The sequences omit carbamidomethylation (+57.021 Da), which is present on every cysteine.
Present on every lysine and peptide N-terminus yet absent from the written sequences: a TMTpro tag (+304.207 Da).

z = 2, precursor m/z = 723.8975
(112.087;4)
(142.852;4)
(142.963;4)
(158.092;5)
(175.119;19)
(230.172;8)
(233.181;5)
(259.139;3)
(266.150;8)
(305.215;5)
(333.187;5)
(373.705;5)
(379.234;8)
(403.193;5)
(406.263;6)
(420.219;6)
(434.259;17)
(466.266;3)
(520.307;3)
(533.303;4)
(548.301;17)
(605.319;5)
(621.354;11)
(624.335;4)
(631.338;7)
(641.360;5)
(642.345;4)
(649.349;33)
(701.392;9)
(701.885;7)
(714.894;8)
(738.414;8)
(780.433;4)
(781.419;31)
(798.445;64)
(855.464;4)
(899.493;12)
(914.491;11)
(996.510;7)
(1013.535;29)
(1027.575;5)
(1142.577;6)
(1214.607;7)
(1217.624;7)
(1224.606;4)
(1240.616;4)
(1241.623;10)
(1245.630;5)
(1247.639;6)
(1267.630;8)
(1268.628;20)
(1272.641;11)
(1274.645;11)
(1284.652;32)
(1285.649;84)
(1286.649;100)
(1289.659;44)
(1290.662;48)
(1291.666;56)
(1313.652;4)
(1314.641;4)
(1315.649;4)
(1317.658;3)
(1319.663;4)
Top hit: ENTPPALSGTR 99%
Mods: only the fixed ones | Precursor error: +0.4 ppm | Share of listed intensity explained: 39% | Cleavages seen: 8 of 10 | From protein: Ribonucleoside-diphosphate reductase subunit M2 (RRM2, P31350) | Position in protein: 31-41 | Measured neutral mass: 1445.780 Da
Annotation: 798.445: y8; 649.349: b3; 781.419: y8-17; 1013.535: y10; 175.119: y1; 548.301: b2; 434.259: b1; 899.493: y9; 621.354: a3; 914.491: b6; 701.392: y7; 714.894: p-18^2; 266.150: internal-PPA; 379.234: internal-PPAL; 996.510: y10-17; 631.338: b3-18; 406.263: a1; 420.219: y4; 158.092: y1-17; 333.187: y3; 1027.575: b7; 305.215: intact tag; 403.193: y4-17; 533.303: y5; 112.087: R-17 immonium; 780.433: y8-18; 466.266: internal-PPALS; 259.139: y2-17; 520.307: a2

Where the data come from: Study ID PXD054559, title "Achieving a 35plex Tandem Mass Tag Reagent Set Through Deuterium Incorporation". The material is from Homo sapiens. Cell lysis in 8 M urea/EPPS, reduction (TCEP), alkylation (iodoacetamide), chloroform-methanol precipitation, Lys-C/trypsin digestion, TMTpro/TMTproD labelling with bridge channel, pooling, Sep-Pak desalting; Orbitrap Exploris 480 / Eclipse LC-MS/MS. Conditions of this sample: material: cells. Protease: trypsin. Fragmentation technique: HCD.